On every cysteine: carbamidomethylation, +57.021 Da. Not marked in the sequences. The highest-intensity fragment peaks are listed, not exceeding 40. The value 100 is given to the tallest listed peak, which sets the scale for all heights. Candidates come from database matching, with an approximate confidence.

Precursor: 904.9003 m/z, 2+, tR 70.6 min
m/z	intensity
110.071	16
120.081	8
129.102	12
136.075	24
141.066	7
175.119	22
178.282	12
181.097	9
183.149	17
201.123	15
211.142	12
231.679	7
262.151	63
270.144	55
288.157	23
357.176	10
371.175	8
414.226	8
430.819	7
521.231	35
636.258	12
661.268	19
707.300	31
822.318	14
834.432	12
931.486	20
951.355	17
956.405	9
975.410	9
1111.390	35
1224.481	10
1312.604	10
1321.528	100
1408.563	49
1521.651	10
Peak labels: 175.119 y1, 183.149 internal-PL-CO, 201.123 internal-SI, 211.142 internal-PL, 262.151 y2, 270.144 b3-H2O, 288.157 b3, 371.175 internal-PLC, 521.231 y5, 636.258 y6, 661.268 y12++, 707.300 y7, 822.318 y8, 951.355 y9, 1111.390 y10, 1224.481 y11, 1321.528 y12, 1408.563 y13, 1521.651 y14
Suggested sequence: SSILSPLCEDADSGDSR
Probability correct: 0.99
Modifications: only the fixed ones | Calculated monoisotopic mass: 1807.7894 Da | Error: -1.9 ppm | Explained intensity: 75% | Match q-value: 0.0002 | Precursor neutral mass: 1807.786 Da

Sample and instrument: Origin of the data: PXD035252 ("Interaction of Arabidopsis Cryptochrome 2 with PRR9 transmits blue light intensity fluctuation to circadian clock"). Taxonomy: Arabidopsis thaliana. Sample conditions: genotype: PRR9:PRR9-GFP transgenic; material: seedlings; treatment: blue light 40 µmol m-2 s-1; time: 5 h blue light from ZT0 (ZT5); medium: MS medium with 3% sucrose; extract: GFP-Trap immunoprecipitation of PRR9-GFP, on-bead trypsin digest. The digesting enzyme was trypsin. Spectra were recorded on Orbitrap Fusion Lumos using HCD fragmentation.